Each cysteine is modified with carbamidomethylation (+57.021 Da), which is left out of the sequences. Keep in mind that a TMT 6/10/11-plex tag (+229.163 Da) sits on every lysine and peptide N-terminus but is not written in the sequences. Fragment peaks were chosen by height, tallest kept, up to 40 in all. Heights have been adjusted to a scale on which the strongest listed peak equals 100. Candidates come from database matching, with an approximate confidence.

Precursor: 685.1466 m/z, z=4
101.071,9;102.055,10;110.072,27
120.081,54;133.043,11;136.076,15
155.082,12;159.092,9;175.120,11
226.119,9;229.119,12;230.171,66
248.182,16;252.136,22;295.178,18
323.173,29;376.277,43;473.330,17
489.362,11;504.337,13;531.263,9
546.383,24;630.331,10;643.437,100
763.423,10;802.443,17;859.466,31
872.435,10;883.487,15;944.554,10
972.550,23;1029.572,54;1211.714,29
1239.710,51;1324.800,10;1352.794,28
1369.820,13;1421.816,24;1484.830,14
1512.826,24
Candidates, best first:
* SPPGPHGLGPLLCPPGAFLPGLK 0.99
PTMs: only the fixed ones | Elemental formula: C123[13C]8H207N29[15N]2O30S | Explained intensity: 76% | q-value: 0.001 | Source protein: Neurogenic locus notch homolog protein 3 (NOTCH3, Q9UM47) | Taxon: Homo sapiens | Precursor neutral mass: 2736.557 Da | Residues whose order the peaks leave open: S1-H6, P10-L11, P14-L19
Matched peaks:
643.437 y4
230.171 cleaved tag
1029.572 b9
120.081 immonium F
1239.710 b11
376.277 y1
859.466 b7
1211.714 a11
323.173 PPGA internal
1352.794 b12
110.072 immonium H
1512.826 b13
546.383 y3
972.550 b8
252.136 PPG internal
802.443 b6
1484.830 a13
155.082 PG internal
133.043 immonium C(cam)
489.362 y2
944.554 a8
1324.800 a12
226.119 PGA internal

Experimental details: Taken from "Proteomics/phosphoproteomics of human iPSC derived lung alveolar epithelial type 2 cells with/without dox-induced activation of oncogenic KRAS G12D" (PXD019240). The origin of the sample is Homo sapiens. Digestion was done with trypsin. What were the spectra measured on? Q Exactive HF-X. The software merged each recognised isotope cluster into one peak at charge 1.